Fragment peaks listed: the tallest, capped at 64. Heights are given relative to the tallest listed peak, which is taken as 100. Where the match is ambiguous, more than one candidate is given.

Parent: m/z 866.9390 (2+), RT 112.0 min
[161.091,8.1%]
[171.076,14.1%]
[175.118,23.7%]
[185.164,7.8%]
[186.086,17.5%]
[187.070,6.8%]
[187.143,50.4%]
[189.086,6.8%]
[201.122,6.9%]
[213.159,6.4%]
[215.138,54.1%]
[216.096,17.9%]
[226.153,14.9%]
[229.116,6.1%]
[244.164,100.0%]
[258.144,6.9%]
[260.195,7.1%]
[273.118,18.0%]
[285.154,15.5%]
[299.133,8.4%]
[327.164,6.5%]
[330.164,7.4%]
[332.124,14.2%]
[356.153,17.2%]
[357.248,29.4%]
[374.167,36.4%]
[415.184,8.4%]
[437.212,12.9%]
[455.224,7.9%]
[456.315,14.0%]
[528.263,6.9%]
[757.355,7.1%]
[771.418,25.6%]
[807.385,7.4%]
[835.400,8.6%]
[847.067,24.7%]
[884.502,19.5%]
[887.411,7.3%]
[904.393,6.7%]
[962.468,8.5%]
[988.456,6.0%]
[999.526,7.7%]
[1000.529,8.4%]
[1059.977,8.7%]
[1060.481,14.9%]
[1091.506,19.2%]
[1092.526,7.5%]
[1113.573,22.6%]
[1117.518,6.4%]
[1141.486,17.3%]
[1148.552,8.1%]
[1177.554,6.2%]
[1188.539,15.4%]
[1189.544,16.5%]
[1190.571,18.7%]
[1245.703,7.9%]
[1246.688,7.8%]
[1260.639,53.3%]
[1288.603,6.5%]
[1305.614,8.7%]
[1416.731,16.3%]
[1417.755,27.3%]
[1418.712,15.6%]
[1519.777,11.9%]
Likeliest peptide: TSQGVFNDLGEEVLPK
Probability: 0.99
Other candidates: -
Calculated mass: 1731.8679 Da | Error: -2.6 ppm | Intensity explained: 44% | Cleavages seen: 11 of 15 | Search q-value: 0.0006 | Residues the ladder does not order: T1-S2, G10-E12, P15-K16
Peak identities:
[161.091,8.1%] = a(2)
[171.076,14.1%] = b(2)-H2O
[175.118,23.7%] = unknown
[185.164,7.8%] = unknown
[186.086,17.5%] = unknown
[187.070,6.8%] = unknown
[187.143,50.4%] = unknown
[189.086,6.8%] = b(2)
[201.122,6.9%] = unknown
[213.159,6.4%] = unknown
[215.138,54.1%] = unknown
[216.096,17.9%] = unknown
[226.153,14.9%] = y(2)-H2O
[229.116,6.1%] = unknown
[244.164,100.0%] = y(2)
[258.144,6.9%] = unknown
[260.195,7.1%] = unknown
[273.118,18.0%] = internal SQG
[285.154,15.5%] = internal QGV
[299.133,8.4%] = b(3)-H2O
[327.164,6.5%] = unknown
[330.164,7.4%] = unknown
[332.124,14.2%] = unknown
[356.153,17.2%] = b(4)-H2O
[357.248,29.4%] = y(3)
[374.167,36.4%] = b(4)
[415.184,8.4%] = unknown
[437.212,12.9%] = unknown
[455.224,7.9%] = b(5)-H2O
[456.315,14.0%] = y(4)
[528.263,6.9%] = unknown
[757.355,7.1%] = unknown
[771.418,25.6%] = y(7)
[807.385,7.4%] = unknown
[835.400,8.6%] = unknown
[847.067,24.7%] = unknown
[884.502,19.5%] = y(8)
[887.411,7.3%] = unknown
[904.393,6.7%] = unknown
[962.468,8.5%] = unknown
[988.456,6.0%] = unknown
[999.526,7.7%] = y(9)
[1000.529,8.4%] = y(9) 13C
[1059.977,8.7%] = unknown
[1060.481,14.9%] = unknown
[1091.506,19.2%] = unknown
[1092.526,7.5%] = unknown
[1113.573,22.6%] = y(10)
[1117.518,6.4%] = unknown
[1141.486,17.3%] = unknown
[1148.552,8.1%] = unknown
[1177.554,6.2%] = unknown
[1188.539,15.4%] = unknown
[1189.544,16.5%] = unknown
[1190.571,18.7%] = unknown
[1245.703,7.9%] = unknown
[1246.688,7.8%] = unknown
[1260.639,53.3%] = y(11)
[1288.603,6.5%] = unknown
[1305.614,8.7%] = unknown
[1416.731,16.3%] = y(13)
[1417.755,27.3%] = unknown
[1418.712,15.6%] = unknown
[1519.777,11.9%] = unknown

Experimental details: Protease for the digest: trypsin. Mass spectrometer: Q Exactive.